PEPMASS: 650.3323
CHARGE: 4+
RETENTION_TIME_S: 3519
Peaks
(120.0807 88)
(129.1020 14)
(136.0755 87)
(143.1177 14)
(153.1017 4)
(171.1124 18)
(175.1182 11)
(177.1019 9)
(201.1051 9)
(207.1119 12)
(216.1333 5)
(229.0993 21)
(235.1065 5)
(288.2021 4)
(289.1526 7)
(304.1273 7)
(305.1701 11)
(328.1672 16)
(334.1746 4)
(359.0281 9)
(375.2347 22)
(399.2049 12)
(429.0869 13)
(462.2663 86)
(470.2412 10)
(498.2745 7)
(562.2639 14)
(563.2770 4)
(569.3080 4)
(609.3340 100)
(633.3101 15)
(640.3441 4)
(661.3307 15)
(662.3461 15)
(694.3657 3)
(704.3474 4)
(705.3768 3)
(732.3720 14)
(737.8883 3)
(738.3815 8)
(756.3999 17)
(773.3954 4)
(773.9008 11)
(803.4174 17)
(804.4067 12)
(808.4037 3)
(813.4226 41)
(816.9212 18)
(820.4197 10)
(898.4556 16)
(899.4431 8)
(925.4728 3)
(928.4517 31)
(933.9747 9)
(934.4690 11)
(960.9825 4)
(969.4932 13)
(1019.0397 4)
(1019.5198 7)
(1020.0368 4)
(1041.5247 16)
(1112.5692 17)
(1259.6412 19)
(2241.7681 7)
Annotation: y1 +R at 175.1182; y2 +I at 288.2021; y3 +S at 375.2347; y4 +S at 462.2663; y5 +F at 609.3340; y5^2 at 305.1701; y6 +F at 756.3999; y7 +G at 813.4226; y8 +D at 928.4517; y9 +L at 1041.5247; y10 +A at 1112.5692; y11 +F at 1259.6412; y12^2 +K at 694.3657; y13^2 +S at 737.8883; y14^2 +A at 773.3954; y15^2 +S at 816.9212; y16^2 +Y at 898.4556; y17^2 +A at 933.9747; y18^2 +A at 969.4932; b2 +VA at 171.1124; b3 +Y at 334.1746; b5 +PM at 562.2639; b6 +V at 661.3307; b7 +A at 732.3720; b8 +A at 803.4174; y6-18 at 738.3815; y15-17^2 at 808.4037; y18-17^2 at 960.9825; b2-18 at 153.1017; a2 at 143.1177; internal PM-28 at 201.1051; internal AY-28 at 207.1119; internal SK at 216.1333; internal PM at 229.0993; internal AY at 235.1065; internal PMV at 328.1672; internal PMVA at 399.2049; internal PMVAA at 470.2412; Imm-F at 120.0807; Imm-Y at 136.0755; y17^2 iso1 at 934.4690
Peptide candidates: {"VAYPMVAAYSASKFALDGFFSSIR": "99%"}
Modifications: none | Monoisotopic mass: 2597.2988 Da | Error: +0.5 ppm | Cleavages seen: 21 of 23 | Protein's organism: Homo sapiens | Neutral mass: 2597.300 Da | Order taken from the database: V1-A2, P4-M5

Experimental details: The sample under study is from Homo sapiens. The peptides result from digestion with trypsin. Fragmented using HCD.